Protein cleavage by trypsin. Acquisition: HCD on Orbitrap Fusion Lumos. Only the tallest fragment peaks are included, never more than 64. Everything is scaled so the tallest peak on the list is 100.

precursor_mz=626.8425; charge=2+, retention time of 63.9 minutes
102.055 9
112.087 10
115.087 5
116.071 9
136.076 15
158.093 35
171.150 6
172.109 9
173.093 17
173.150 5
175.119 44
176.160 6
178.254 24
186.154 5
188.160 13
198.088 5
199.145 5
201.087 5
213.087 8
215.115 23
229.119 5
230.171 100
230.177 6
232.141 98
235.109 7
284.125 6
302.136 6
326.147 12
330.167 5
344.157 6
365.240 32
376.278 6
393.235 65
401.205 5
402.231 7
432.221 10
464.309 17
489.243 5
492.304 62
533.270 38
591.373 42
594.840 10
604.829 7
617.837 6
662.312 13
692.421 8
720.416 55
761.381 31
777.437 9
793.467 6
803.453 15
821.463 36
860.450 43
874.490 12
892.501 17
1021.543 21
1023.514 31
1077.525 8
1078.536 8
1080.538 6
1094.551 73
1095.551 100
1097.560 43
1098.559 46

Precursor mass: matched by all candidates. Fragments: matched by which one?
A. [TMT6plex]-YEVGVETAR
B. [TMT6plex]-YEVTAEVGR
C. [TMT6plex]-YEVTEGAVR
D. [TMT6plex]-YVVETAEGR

D fits best.

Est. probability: 0.99
Interpreted peaks: 175.119 = y1+, 232.141 = y2+, 432.221 = y4+, 533.270 = y5+, 662.312 = y6+, 761.381 = y7+, 860.450 = y8+, 393.235 = b1+, 492.304 = b2+, 591.373 = b3+, 720.416 = b4+, 821.463 = b5+, 892.501 = b6+, 1021.543 = b7+, 158.093 = y1-NH3+, 215.115 = y2-NH3+, 344.157 = y3-NH3+, 803.453 = b5-H2O+, 874.490 = b6-H2O+, 365.240 = a1+, 464.309 = a2+, 692.421 = a4+, 793.467 = a5+, 617.837 = prec-H2O++, 171.150 = internal-VV-CO, 173.093 = internal-TA, 199.145 = internal-VV, 201.087 = internal-AE, 229.119 = internal-VE, 284.125 = internal-ETA-H2O, 302.136 = internal-ETA, 330.167 = internal-VET, 401.205 = internal-VETA, 102.055 = imm E, 112.087 = imm R-NH3, 136.076 = imm Y, 230.171 = intact tag